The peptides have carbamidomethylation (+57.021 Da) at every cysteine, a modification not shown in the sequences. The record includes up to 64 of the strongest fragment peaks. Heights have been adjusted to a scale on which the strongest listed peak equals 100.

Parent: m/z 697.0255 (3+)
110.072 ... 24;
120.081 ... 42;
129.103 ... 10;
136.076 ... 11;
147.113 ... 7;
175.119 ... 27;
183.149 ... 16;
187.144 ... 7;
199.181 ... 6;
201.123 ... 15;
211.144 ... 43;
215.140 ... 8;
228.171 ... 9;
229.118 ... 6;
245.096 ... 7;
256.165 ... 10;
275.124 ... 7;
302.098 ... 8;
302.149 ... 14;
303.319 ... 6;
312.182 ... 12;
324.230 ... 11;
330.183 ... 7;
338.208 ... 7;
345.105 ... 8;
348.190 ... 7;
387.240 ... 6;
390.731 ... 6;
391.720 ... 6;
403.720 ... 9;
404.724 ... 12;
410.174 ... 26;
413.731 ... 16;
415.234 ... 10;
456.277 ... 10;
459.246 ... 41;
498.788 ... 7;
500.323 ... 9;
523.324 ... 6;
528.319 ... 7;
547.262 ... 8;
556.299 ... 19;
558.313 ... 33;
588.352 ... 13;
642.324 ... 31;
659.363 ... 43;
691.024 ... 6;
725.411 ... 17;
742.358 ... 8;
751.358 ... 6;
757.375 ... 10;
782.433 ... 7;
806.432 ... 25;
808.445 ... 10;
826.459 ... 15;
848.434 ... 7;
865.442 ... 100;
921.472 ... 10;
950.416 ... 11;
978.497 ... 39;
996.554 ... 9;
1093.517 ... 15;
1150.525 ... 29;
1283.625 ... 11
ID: unknown

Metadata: Cleavage enzyme: trypsin. Fragmentation technique: HCD.